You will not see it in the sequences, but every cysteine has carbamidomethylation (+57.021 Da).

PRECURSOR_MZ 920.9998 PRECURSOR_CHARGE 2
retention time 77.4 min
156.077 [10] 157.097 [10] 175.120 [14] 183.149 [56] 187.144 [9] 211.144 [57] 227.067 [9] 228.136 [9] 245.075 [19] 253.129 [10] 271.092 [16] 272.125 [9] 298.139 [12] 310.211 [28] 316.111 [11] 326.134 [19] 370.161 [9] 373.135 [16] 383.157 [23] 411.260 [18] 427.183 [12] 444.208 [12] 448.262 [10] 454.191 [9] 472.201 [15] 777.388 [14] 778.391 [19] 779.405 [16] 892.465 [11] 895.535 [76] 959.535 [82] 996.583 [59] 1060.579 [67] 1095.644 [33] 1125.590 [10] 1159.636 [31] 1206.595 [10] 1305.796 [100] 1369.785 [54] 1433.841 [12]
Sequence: EDVGAPLVTPSLLQM[+15.9949]VR
Chance of being right: 0.90
Formula: C80H137N21O26S
Theoretical neutral mass: 1839.9764 Da
Intensity explained: 59%
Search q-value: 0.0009
Order not shown by the fragments: E1-D2, V3-A5, P6-L7, P10-V16
Explained peaks: y1 175.120 | y8 959.535 | y9 1060.579 | y10 1159.636 | y12 1369.785 | b2 245.075 | b5 472.201 | y8-CH4SO 895.535 | y9-CH4SO 996.583 | y10-CH4SO 1095.644 | y14-CH4SO 1433.841 | b2-H2O 227.067 | b3-H2O 326.134 | b4-H2O 383.157 | b5-H2O 454.191 | a5 444.208 | VGA internal 228.136 | DVG internal 272.125 | PLV internal 310.211 | PLVT internal 411.260

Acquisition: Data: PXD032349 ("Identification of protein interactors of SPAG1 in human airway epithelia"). Species of origin: Homo sapiens. The protease used was trypsin. Fragmentation: HCD; instrument: Q Exactive HF.